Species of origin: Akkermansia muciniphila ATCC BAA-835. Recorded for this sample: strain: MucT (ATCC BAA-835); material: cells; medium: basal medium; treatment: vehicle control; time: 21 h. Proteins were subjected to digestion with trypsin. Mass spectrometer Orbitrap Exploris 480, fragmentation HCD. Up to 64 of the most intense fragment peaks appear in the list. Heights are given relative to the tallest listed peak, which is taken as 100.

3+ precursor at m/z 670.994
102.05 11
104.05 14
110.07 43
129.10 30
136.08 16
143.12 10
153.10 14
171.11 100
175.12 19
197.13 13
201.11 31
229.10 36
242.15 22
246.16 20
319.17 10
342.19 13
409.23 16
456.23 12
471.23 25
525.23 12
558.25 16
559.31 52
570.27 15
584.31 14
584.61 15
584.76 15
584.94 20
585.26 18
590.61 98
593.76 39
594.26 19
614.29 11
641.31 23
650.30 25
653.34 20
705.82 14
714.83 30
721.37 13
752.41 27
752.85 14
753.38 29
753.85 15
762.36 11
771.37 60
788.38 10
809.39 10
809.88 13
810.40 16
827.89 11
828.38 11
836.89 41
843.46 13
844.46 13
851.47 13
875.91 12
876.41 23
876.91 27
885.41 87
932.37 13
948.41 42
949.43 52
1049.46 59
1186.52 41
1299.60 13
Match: LGAPMIELHTGCFANHSGR (prob. 99%)
Chemical formula: C86H135N27O25S2; Calculated monoisotopic mass: 2009.9564 Da; Bond coverage: 16 of 18; Taxon: Akkermansia muciniphila; Residues whose order the peaks leave open: G11-C12, S17-G18
Assignments: 171.11 -> b2 | 590.61 -> y16^3 | 885.41 -> y16^2 | 771.37 -> y14^2 | 1049.46 -> y10 | 949.43 -> y18^2 | 110.07 -> imm H | 948.41 -> y9 | 1186.52 -> y11 | 836.89 -> y15^2 | 593.76 -> y11^2 | 229.10 -> int(PM) | 201.11 -> int(PM-CO) | 714.83 -> y13^2 | 876.91 -> y16-NH3^2 | 471.23 -> int(PMIE) | 650.30 -> y12^2 | 876.41 -> y16-H2O^2 | 641.31 -> y6 | 242.15 -> b3 | 175.12 -> y1 | 570.27 -> y5 | 584.76 -> y11-H2O^2 | 705.82 -> y13-H2O^2 | 584.31 -> int(PMIEL) | 104.05 -> imm M | 153.10 -> b2-H2O | 342.19 -> int(PMI) | 721.37 -> int(PMIELH) | 1299.60 -> y12 | 525.23 -> y10^2 | 456.23 -> y4 | 762.36 -> y14-H2O^2 | 828.38 -> y15-NH3^2 | 102.05 -> imm E | 827.89 -> y15-H2O^2 | 614.29 -> y17^3 | 788.38 -> y7 | 143.12 -> a2 | 319.17 -> y3
Further peaks fit a co-eluting peptide: AGVRPGDVVESVNGIPLDSK/3 at m/z 670.36, with 559.31 -> y5 | 653.34 -> b7 | 752.41 -> b8 | 843.46 -> y8 | 851.47 -> b9